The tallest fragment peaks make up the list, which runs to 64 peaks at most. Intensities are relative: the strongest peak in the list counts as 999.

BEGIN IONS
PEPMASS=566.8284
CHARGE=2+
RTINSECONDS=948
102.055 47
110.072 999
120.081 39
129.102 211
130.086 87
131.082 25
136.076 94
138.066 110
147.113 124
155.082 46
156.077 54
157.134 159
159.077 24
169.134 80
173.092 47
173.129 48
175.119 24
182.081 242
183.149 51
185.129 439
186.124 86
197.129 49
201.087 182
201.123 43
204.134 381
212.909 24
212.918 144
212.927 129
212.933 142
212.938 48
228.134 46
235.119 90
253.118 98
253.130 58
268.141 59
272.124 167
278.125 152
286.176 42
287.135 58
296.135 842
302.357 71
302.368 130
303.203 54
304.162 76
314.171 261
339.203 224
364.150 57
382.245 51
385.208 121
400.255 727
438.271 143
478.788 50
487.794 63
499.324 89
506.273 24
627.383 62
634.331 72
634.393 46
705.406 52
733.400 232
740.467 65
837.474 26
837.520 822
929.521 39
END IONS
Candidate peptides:
* TGHPIQVPVGK	confident, 99%
PTMs: none
Molecular formula: C51H85N15O14
Share of listed intensity explained: 65%
Bonds covered: 9 of 10
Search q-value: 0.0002
Source protein: ATP synthase subunit beta (atpD, Q5ZRA1)
Protein positions: 70-80
Taxon: Legionella pneumophila
Cleavage: one end was not made by the enzyme
Order not fixed by the main ion series: T1-G2
Labelled peaks:
m/z 110.072: immonium H
m/z 129.102: y1-H2O
m/z 130.086: y1-NH3
m/z 131.082: a2
m/z 147.113: y1
m/z 159.077: b2
m/z 169.134: internal-VP-CO
m/z 186.124: y2-H2O
m/z 197.129: internal-VP
m/z 204.134: y2
m/z 228.134: internal-QV
m/z 235.119: internal-HP
m/z 268.141: a3
m/z 278.125: b3-H2O
m/z 286.176: y3-NH3
m/z 296.135: b3
m/z 303.203: y3
m/z 339.203: internal-PIQ
m/z 382.245: y4-H2O
m/z 400.255: y4
m/z 438.271: internal-PIQV
m/z 487.794: y9(2+)
m/z 499.324: y5
m/z 506.273: b5
m/z 627.383: y6
m/z 634.331: b6
m/z 634.393: internal-PIQVPV
m/z 705.406: a7
m/z 733.400: b7
m/z 740.467: y7
m/z 837.520: y8
m/z 929.521: b9

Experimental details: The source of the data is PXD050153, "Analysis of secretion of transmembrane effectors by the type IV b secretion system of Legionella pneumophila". Species sampled: Legionella pneumophila. The enzyme used for digestion was trypsin. Data were collected with HCD fragmentation on Q Exactive.